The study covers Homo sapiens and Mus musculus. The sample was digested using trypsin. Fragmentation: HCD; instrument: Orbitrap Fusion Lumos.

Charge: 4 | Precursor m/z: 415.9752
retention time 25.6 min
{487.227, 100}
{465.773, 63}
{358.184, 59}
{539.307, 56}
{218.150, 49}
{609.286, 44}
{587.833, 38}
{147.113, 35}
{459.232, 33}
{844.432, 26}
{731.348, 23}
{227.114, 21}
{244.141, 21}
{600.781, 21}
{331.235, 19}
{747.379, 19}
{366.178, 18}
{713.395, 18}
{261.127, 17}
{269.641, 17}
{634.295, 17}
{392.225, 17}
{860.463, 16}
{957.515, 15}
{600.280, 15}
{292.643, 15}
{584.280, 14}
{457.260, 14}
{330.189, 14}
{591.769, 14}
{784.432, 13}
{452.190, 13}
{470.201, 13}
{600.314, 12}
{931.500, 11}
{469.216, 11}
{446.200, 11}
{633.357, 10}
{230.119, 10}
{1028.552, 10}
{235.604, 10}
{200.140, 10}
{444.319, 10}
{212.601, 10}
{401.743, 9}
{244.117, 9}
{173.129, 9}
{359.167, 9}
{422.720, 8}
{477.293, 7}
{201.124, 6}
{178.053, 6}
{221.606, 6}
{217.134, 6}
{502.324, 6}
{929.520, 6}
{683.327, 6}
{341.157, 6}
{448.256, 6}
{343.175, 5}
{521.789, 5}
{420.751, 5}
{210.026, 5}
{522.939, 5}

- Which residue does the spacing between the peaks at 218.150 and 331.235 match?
  The gap amounts to 113.085; the matching residue is leucine or isoleucine (L/I) at residue mass 113.084.

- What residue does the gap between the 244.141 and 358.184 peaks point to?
  The difference is 114.043, which corresponds to asparagine (N), residue mass 114.043.

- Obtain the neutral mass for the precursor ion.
  Applying (m/z − 1.00728) × 4 yields 1659.872 Da.

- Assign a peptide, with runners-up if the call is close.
  SRNEPFQRSDIIAK 99%

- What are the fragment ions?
  147.113 → y1
218.150 → y2
331.235 → y3
444.319 → y4
401.743 → y7++
465.773 → y8++
539.307 → y9++
587.833 → y10++
392.225 → y10+++
244.141 → b2
358.184 → b3
487.227 → b4
244.117 → b4++
584.280 → b5
292.643 → b5++
731.348 → b6
366.178 → b6++
609.286 → b10++
200.140 → y2-H2O
201.124 → y2-NH3
457.260 → y8-NH3++
227.114 → b2-NH3
341.157 → b3-NH3
469.216 → b4-H2O
470.201 → b4-NH3
235.604 → b4-NH3++
600.280 → b10-H2O++
330.189 → a3
459.232 → a4
359.167 → internal RSD
600.781 → b10-H2O++ isotope

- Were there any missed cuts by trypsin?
  2, on the C-terminal side of R2 and R8.